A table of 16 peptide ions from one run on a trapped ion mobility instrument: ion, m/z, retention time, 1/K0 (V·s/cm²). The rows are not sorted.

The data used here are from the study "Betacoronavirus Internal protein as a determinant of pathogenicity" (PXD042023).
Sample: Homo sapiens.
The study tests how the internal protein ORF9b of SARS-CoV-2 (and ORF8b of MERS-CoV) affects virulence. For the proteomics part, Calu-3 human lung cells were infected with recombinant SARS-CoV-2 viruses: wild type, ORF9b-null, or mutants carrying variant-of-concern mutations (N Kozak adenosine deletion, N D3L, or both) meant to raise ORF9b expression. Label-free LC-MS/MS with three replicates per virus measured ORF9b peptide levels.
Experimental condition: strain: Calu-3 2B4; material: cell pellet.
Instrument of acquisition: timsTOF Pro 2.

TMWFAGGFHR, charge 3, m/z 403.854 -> 1/K0 0.746, RT 34.0 min
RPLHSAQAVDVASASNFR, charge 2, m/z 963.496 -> 1/K0 1.139, RT 21.8 min
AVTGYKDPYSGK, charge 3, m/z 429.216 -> 1/K0 0.749, RT 15.4 min
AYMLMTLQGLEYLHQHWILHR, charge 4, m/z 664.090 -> 1/K0 0.903, RT 48.5 min
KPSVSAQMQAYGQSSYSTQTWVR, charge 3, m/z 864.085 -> 1/K0 0.990, RT 33.5 min
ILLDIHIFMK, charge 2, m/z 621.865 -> 1/K0 0.965, RT 47.0 min
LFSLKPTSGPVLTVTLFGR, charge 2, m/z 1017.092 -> 1/K0 1.247, RT 48.9 min
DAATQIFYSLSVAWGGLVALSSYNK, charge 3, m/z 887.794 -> 1/K0 1.139, RT 58.5 min
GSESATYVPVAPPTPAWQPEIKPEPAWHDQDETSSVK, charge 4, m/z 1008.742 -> 1/K0 1.131, RT 41.9 min
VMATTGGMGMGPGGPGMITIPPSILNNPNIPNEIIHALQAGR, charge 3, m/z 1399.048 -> 1/K0 1.259, RT 56.2 min
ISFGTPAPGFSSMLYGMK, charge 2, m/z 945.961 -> 1/K0 1.162, RT 48.9 min
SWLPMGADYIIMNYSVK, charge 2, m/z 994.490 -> 1/K0 1.184, RT 52.5 min
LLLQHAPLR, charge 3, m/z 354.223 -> 1/K0 0.745, RT 23.9 min
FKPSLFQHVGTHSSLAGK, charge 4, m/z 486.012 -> 1/K0 0.831, RT 24.2 min
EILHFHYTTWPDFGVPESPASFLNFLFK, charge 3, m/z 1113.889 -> 1/K0 1.117, RT 57.4 min
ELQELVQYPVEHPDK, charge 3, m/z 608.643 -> 1/K0 0.873, RT 33.8 min